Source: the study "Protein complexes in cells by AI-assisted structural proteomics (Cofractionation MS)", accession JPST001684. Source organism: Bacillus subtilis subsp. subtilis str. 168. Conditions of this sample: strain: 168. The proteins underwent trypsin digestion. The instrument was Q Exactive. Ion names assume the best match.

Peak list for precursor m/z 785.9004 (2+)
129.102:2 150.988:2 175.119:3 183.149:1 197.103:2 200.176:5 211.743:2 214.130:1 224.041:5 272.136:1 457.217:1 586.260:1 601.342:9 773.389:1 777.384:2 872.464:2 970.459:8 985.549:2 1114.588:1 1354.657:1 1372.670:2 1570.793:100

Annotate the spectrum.
175.119  y1 +R
601.342  y5
773.389  y7 +GD
872.464  y8 +V
985.549  y9 +I
1114.588  y10 +E
214.130  b2 +GR
457.217  b4 +NE
586.260  b5 +E
970.459  b9
272.136  y2-NH3
197.103  b2-NH3
777.384  p-NH3 2+
1570.793  p

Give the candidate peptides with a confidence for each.
GRNEEIVGDAIQNR, 99%

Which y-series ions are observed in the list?
y1, y5, y7, y8, y9 and y10.

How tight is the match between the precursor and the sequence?
Expected m/z 785.9002; deviation +0.2 ppm.

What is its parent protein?
Uncharacterized oxidoreductase YqkF (yqkF, P54569), residues 54 to 67.